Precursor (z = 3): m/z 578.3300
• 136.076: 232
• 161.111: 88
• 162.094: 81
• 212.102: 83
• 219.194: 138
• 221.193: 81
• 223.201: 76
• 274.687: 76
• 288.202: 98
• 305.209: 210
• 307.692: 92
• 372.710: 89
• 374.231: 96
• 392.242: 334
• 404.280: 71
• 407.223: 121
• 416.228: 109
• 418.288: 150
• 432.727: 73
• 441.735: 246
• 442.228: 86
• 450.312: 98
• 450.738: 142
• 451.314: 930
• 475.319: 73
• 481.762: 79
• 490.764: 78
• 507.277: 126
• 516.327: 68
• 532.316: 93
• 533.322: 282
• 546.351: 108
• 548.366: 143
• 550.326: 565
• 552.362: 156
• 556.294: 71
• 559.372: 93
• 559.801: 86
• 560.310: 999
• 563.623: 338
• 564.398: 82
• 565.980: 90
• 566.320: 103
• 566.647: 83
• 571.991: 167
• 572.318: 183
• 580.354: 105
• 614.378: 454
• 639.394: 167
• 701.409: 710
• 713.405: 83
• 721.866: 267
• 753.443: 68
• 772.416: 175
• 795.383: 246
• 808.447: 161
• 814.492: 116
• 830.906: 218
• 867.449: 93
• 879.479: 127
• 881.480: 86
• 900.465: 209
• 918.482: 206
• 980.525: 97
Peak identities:
m/z 305.209: whole tag
m/z 404.280: b1+
m/z 451.314: y1+
m/z 475.319: b2+
m/z 546.351: b3+
m/z 552.362: y2+
m/z 572.318: p-H2O+++
m/z 639.394: y3+
m/z 753.443: y4+
m/z 808.447: b5+
m/z 879.479: b6+
m/z 980.525: b7+
Potential peptides:
#1 [iTRAQ8plex]-VAAFDATNSTK[iTRAQ8plex] (prob. 99%)
Modified residues: an iTRAQ 8-plex tag on the N-terminus and an iTRAQ 8-plex tag on K11 | Chemical formula: C62[13C]14H125N19[15N]2O24 | Theoretical neutral mass: 1731.9617 Da | Mass error: +3.7 ppm | Share of listed intensity explained: 21% | Cleavages seen: 9 of 10 | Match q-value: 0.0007 | Protein match: Bifunctional 6-phosphofructo-2-kinase (PF2K1, B7FPH5) | Position in protein: 142-152 | Species: Phaeodactylum tricornutum | Observed mass: 1731.968 Da | Order not fixed by the main ion series: F4-D5

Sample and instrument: Sample species: Phaeodactylum tricornutum. The sample: material: cells. Proteins were digested with trypsin. Data acquired on LTQ Orbitrap Velos.